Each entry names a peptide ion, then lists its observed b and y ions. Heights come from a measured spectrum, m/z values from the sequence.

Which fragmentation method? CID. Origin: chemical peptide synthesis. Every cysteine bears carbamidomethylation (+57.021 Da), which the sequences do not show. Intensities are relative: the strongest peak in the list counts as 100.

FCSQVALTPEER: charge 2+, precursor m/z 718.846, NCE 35
304.162 6 "y2"
308.106 10 "b2"
395.138 3 "b3"
408.217 1 "y7²⁺"
433.204 1 "y3"
521.780 1 "y9²⁺"
523.197 7 "b4"
530.257 100 "y4"
565.296 1 "y10²⁺"
622.265 30 "b5"
631.305 93 "y5"
645.311 2 "y11²⁺"
693.302 16 "b6"
744.389 34 "y6"
806.387 44 "b7"
815.426 70 "y7"
907.434 39 "b8"
914.494 19 "y8"
1004.487 1 "b9"
1042.553 5 "y9"
1129.585 26 "y10"
1133.530 2 "b10"
1262.572 2 "b11"
1289.615 1 "y11"

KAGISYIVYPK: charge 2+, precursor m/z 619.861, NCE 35
200.139 2 "b2"
229.142 1 "b5²⁺"
244.166 46 "y2"
257.161 1 "b3"
310.194 1 "y5²⁺"
367.216 1 "b7²⁺"
370.245 6 "b4"
407.229 25 "y3"
416.750 1 "b8²⁺"
435.242 1 "y7²⁺"
457.277 2 "b5"
498.282 1 "b9²⁺"
506.297 7 "y4"
520.295 3 "y9²⁺"
546.808 2 "b10²⁺"
733.424 9 "b7"
782.445 6 "y6"
832.493 36 "b8"
869.477 22 "y7"
982.561 2 "y8"
995.556 100 "b9"
1039.582 19 "y9"
1092.609 2 "b10"
1110.619 35 "y10"

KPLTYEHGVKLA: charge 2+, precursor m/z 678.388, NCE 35
203.139 1 "y2"
226.155 4 "b2"
331.234 8 "y3"
339.239 2 "b3"
366.700 1 "b6²⁺"
377.216 1 "y7²⁺"
430.302 1 "y4"
435.229 1 "b7²⁺"
440.287 3 "b4"
463.740 8 "b8²⁺"
487.324 4 "y5"
509.272 1 "y9²⁺"
513.274 19 "b9²⁺"
565.814 2 "y10²⁺"
577.322 52 "b10²⁺"
603.350 4 "b5"
614.340 18 "y11²⁺"
633.864 100 "b11²⁺"
732.393 9 "b6"
753.425 3 "y7"
869.452 10 "b7"
916.489 5 "y8"
926.473 3 "b8"
1017.536 10 "y9"
1025.542 32 "b9"
1130.620 8 "y10"
1153.636 2 "b10"
1227.673 11 "y11"
1266.720 1 "b11"

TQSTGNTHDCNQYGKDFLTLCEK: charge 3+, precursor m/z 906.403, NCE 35
275.139 1 "y4²⁺"
276.155 1 "y2"
317.146 2 "b3"
325.663 2 "y5²⁺"
382.205 2 "y6²⁺"
414.186 3 "b8²⁺"
418.193 1 "b4"
436.186 7 "y3"
475.215 2 "b5"
513.252 1 "y8²⁺"
549.270 7 "y4"
577.300 3 "y9²⁺"
608.736 1 "b11²⁺"
650.318 13 "y5"
672.765 3 "b12²⁺"
687.342 8 "y11²⁺"
690.305 1 "b7"
751.371 4 "y12²⁺"
754.297 7 "b13²⁺"
763.402 15 "y6"
782.808 6 "b14²⁺"
808.393 3 "y13²⁺"
827.364 7 "b8"
846.855 7 "b15²⁺"
888.408 77 "y14²⁺"
910.470 4 "y7"
942.391 7 "b9"
945.922 17 "y15²⁺"
977.903 6 "b17²⁺"
1014.451 21 "y16²⁺"
1025.497 16 "y8"
1034.445 13 "b18²⁺"
1064.975 15 "y17²⁺"
1102.422 46 "b10"
1121.996 10 "y18²⁺"
1141.511 9 "b20²⁺"
1150.507 25 "y19²⁺"
1153.592 6 "y9"
1201.031 33 "y20²⁺"
1210.614 23 "y10"
1216.465 5 "b11"
1221.526 4 "b21²⁺"
1244.547 100 "y21²⁺"
1308.576 1 "y22²⁺"
1344.523 3 "b12"
1373.677 3 "y11"
1507.587 6 "b13"
1564.608 1 "b14"
1615.778 1 "y13"
1692.703 1 "b15"
1775.809 2 "y14"
1890.836 1 "y15"
1954.798 1 "b17"

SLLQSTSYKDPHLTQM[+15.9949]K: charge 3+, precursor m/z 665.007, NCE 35
201.123 1 "b2"
262.131 1 "y4²⁺"
294.148 1 "y2"
314.207 1 "b3"
318.673 1 "y5²⁺"
387.202 6 "y6²⁺"
422.207 1 "y3"
435.729 100 "y7²⁺"
442.266 1 "b4"
493.242 1 "y8²⁺"
523.254 4 "y4"
529.298 1 "b5"
557.290 1 "y9²⁺"
562.285 1 "b10²⁺"
610.812 1 "b11²⁺"
630.346 1 "b6"
636.339 10 "y5"
638.821 3 "y10²⁺"
679.341 1 "b12²⁺"
682.337 2 "y11²⁺"
717.378 1 "b7"
732.861 4 "y12²⁺"
773.397 2 "y6"
776.377 10 "y13²⁺"
786.407 1 "b14²⁺"
840.406 7 "y14²⁺"
850.436 1 "b15²⁺"
870.450 2 "y7"
880.441 1 "b8"
896.949 10 "y15²⁺"
953.491 1 "y16²⁺"
985.477 1 "y8"
1008.536 1 "b9"
1113.572 1 "y9"
1123.563 50 "b10"
1220.616 1 "b11"
1357.675 1 "b12"
1363.667 1 "y11"
1699.865 1 "b15"

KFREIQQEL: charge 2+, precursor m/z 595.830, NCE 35
261.145 2 "y2"
276.171 1 "b2"
281.161 1 "b4²⁺"
337.703 1 "b5²⁺"
389.203 4 "y3"
401.732 6 "b6²⁺"
432.272 4 "b3"
465.761 25 "b7²⁺"
517.262 3 "y4"
530.283 100 "b8²⁺"
531.783 1 "y8²⁺"
561.314 5 "b4"
630.346 1 "y5"
674.398 18 "b5"
759.388 1 "y6"
802.457 31 "b6"
915.489 8 "y7"
930.516 13 "b7"
1059.558 1 "b8"
1062.558 17 "y8"

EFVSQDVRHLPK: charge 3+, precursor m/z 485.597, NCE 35
147.113 1 "y1"
179.128 1 "y3²⁺"
244.166 2 "y2"
247.658 1 "y4²⁺"
277.118 2 "b2"
325.708 2 "y5²⁺"
357.250 1 "y3"
375.243 11 "y6²⁺"
376.187 5 "b3"
432.756 14 "y7²⁺"
463.219 2 "b4"
481.241 4 "b8²⁺"
494.309 1 "y4"
496.785 11 "y8²⁺"
540.301 100 "y9²⁺"
549.770 1 "b9²⁺"
589.836 31 "y10²⁺"
591.277 2 "b5"
606.312 1 "b10²⁺"
654.838 5 "b11²⁺"
663.370 2 "y11²⁺"
706.304 1 "b6"
749.478 1 "y6"
805.373 1 "b7"
992.564 1 "y8"
1098.533 1 "b9"

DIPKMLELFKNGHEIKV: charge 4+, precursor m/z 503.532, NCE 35
180.136 1 "y3²⁺"
209.127 1 "y5³⁺"
228.134 1 "y6³⁺"
229.118 4 "b2"
246.181 1 "y2"
266.149 1 "y7³⁺"
293.157 1 "b5²⁺"
313.187 1 "y5²⁺"
326.171 1 "b3"
349.699 1 "b6²⁺"
357.870 1 "y9³⁺"
359.265 2 "y3"
395.564 3 "y10³⁺"
398.719 1 "y7²⁺"
405.898 1 "b10³⁺"
414.220 1 "b7²⁺"
438.579 1 "y11³⁺"
454.266 3 "b4"
462.767 2 "y8²⁺"
462.920 2 "b12³⁺"
470.762 6 "b8²⁺"
476.273 4 "y12³⁺"
488.308 3 "y4"
508.606 1 "b13³⁺"
519.953 1 "y13³⁺"
536.301 3 "y9²⁺"
544.296 1 "b9²⁺"
551.620 1 "b14³⁺"
562.652 12 "y14³⁺"
585.307 1 "b5"
589.315 4 "b15³⁺"
592.843 4 "y10²⁺"
595.003 100 "y15³⁺"
608.344 1 "b10²⁺"
625.367 1 "y5"
632.013 3 "b16³⁺"
657.364 1 "y11²⁺"
665.365 1 "b11²⁺"
682.388 1 "y6"
698.391 1 "b6"
713.906 1 "y12²⁺"
762.406 1 "b13²⁺"
779.427 6 "y13²⁺"
796.431 1 "y7"
827.433 1 "b7"
843.474 1 "y14²⁺"
883.469 1 "b15²⁺"
924.526 1 "y8"
940.517 1 "b8"
948.542 1 "y16²⁺"
1071.595 1 "y9"
1087.586 1 "b9"
1313.721 1 "y11"

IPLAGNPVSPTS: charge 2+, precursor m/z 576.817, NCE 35
207.098 2 "y2"
211.144 1 "b2"
304.150 47 "y3"
324.228 2 "b3"
391.182 34 "y4"
395.265 2 "b4"
452.287 3 "b5"
490.251 1 "y5"
566.330 28 "b6"
587.304 25 "y6"
663.382 1 "b7"
701.346 2 "y7"
758.368 3 "y8"
762.451 55 "b8"
829.405 3 "y9"
849.483 100 "b9"
942.489 1 "y10"
946.536 1 "b10"
1039.542 1 "y11"
1047.583 5 "b11"

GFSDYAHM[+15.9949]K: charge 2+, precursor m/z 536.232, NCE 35
205.097 17 "b2"
292.129 8 "b3"
294.148 27 "y2"
333.157 6 "y5²⁺"
390.671 5 "y6²⁺"
407.156 9 "b4"
431.207 22 "y3"
434.187 100 "y7²⁺"
463.179 1 "b8²⁺"
502.244 26 "y4"
507.721 11 "y8²⁺"
570.219 6 "b5"
641.257 7 "b6"
665.308 37 "y5"
778.315 28 "b7"
780.334 28 "y6"
867.367 61 "y7"
925.351 7 "b8"
1014.435 1 "y8"

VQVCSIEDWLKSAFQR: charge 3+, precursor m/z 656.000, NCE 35
225.627 1 "y3²⁺"
228.134 15 "b2"
261.145 1 "y4²⁺"
303.178 1 "y2"
327.203 6 "b3"
368.709 1 "y6²⁺"
425.251 1 "y7²⁺"
450.246 2 "y3"
487.233 2 "b4"
518.290 6 "y8²⁺"
521.283 2 "y4"
574.265 2 "b5"
575.804 5 "y9²⁺"
608.315 5 "y5"
640.325 10 "y10²⁺"
679.842 1 "b11²⁺"
687.349 1 "b6"
696.867 6 "y11²⁺"
723.358 1 "b12²⁺"
736.410 2 "y6"
740.383 28 "y12²⁺"
758.877 1 "b13²⁺"
816.392 1 "b7"
820.398 100 "y13²⁺"
832.411 1 "b14²⁺"
849.494 1 "y7"
896.440 1 "b15²⁺"
931.419 1 "b8"
933.962 6 "y15²⁺"
1035.573 1 "y8"
1117.498 1 "b9"
1150.600 1 "y9"
1230.582 1 "b10"
1279.643 1 "y10"
1358.677 1 "b11"
1392.727 1 "y11"
1516.746 1 "b13"

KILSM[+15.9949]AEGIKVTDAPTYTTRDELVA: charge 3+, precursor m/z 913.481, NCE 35
295.173 1 "b5²⁺"
302.207 1 "y3"
355.270 4 "b3"
395.212 1 "b7²⁺"
402.217 1 "y7²⁺"
431.250 2 "y4"
442.302 4 "b4"
480.265 2 "b9²⁺"
534.272 1 "y9²⁺"
544.313 4 "b10²⁺"
546.277 1 "y5"
589.338 10 "b5"
593.847 18 "b11²⁺"
633.322 10 "y11²⁺"
644.371 10 "b12²⁺"
660.375 6 "b6"
668.841 3 "y12²⁺"
701.884 41 "b13²⁺"
702.378 34 "y6"
726.354 4 "y13²⁺"
737.403 35 "b14²⁺"
776.878 4 "y14²⁺"
785.929 6 "b15²⁺"
789.417 17 "b7"
803.426 11 "y7"
826.412 2 "y15²⁺"
836.453 15 "b16²⁺"
846.439 34 "b8"
890.460 19 "y16²⁺"
904.473 16 "y8"
959.523 59 "b9"
968.508 6 "b18²⁺"
975.513 12 "y18²⁺"
1019.032 3 "b19²⁺"
1040.034 3 "y19²⁺"
1067.537 14 "y9"
1075.552 10 "y20²⁺"
1087.618 10 "b10"
1097.083 7 "b20²⁺"
1154.596 24 "b21²⁺"
1168.584 15 "y10"
1186.686 9 "b11"
1192.586 20 "y22²⁺"
1219.118 23 "b22²⁺"
1249.128 45 "y23²⁺"
1265.637 100 "y11"
1275.660 54 "b23²⁺"
1287.734 2 "b12"
1305.670 31 "y24²⁺"
1325.194 1 "b24²⁺"
1336.674 51 "y12"
1402.761 8 "b13"
1451.701 10 "y13"
1473.798 10 "b14"
1552.749 12 "y14"
1570.851 1 "b15"
1651.817 4 "y15"
1779.912 1 "y16"
1950.018 1 "y18"

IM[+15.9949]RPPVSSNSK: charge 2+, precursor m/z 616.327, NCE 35
234.145 15 "y2"
261.127 3 "b2"
306.170 1 "b5²⁺"
311.164 2 "y6²⁺"
348.188 8 "y3"
399.221 8 "b7²⁺"
408.217 3 "y8²⁺"
417.228 41 "b3"
435.220 18 "y4"
486.267 14 "y9²⁺"
499.758 6 "b9²⁺"
514.281 32 "b4"
543.274 30 "b10²⁺"
611.333 1 "b5"
621.320 1 "y6"
710.402 48 "b6"
718.373 4 "y7"
797.434 28 "b7"
815.426 100 "y8"
884.466 12 "b8"
971.527 12 "y9"
998.509 23 "b9"
1085.541 37 "b10"
1118.562 1 "y10"